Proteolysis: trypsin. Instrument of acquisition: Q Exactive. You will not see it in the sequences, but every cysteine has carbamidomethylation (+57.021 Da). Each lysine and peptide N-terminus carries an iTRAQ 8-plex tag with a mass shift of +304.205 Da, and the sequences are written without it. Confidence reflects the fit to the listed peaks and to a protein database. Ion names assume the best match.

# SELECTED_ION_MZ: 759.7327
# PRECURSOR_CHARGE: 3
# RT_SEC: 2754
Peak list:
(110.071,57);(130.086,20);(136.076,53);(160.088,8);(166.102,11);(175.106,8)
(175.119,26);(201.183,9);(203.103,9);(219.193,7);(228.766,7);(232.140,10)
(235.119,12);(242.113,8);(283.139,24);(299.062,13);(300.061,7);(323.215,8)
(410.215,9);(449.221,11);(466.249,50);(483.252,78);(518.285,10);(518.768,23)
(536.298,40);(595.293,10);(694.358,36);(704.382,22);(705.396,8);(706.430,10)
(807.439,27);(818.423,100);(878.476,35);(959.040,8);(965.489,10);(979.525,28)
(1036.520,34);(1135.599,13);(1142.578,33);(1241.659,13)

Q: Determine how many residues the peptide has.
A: Its length is 19 residues.

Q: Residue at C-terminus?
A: R = arginine.

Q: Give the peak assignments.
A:
y1+ 175.12
y2+ 232.14
y4+ 466.25
y5+ 595.29
y6+ 694.36
y7+ 807.44
y8+ 878.48
y9+ 979.53
y10+ 1142.58
y11+ 1241.66
b3+ 536.30
b5+ 704.38
b6+ 818.42
b7+ 965.49
b8+ 1036.52
b9+ 1135.60
y4-NH3+ 449.22
b3-H2O+ 518.29
internal PH 235.12
internal GSP 242.11
internal PAN 283.14
immonium H 110.07
immonium Y 136.08

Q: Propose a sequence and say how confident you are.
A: {"SGSPANFAVYTALVEPHGR": "firm"}